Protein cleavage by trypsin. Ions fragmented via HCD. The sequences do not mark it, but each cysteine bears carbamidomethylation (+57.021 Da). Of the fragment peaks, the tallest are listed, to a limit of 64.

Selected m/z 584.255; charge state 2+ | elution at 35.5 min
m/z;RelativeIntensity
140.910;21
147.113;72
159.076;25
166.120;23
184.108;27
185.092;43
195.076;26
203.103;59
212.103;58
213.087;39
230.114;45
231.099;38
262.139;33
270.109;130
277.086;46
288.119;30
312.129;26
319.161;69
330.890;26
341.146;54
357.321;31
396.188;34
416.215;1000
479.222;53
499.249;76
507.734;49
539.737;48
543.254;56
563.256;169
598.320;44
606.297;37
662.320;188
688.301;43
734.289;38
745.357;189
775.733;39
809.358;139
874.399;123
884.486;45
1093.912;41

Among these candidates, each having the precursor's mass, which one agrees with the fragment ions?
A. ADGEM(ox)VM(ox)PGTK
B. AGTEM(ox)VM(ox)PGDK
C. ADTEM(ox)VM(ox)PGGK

B
Matched fragment ions of the b and y series: 1 for A, 8 for B and 2 for C.

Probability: 0.99
Peak assignments: 416.215 = y4, 745.357 = y7-CH4SO, 662.320 = y6, 563.256 = y5, 809.358 = y7, 270.109 = internal-PGD, 874.399 = y8-CH4SO, 499.249 = y5-CH4SO, 147.113 = y1, 319.161 = y3, 203.103 = internal-TE-CO, 212.103 = b3-H2O, 341.146 = b4-H2O, 539.737 = y10-H2O^2, 277.086 = internal-EM(ox), 230.114 = b3, 598.320 = y6-CH4SO, 688.301 = b7-CH4SO, 213.087 = internal-TE-H2O, 231.099 = internal-TE, 734.289 = b7-H2O, 262.139 = y2, 288.119 = internal-GTE, 159.076 = internal-GT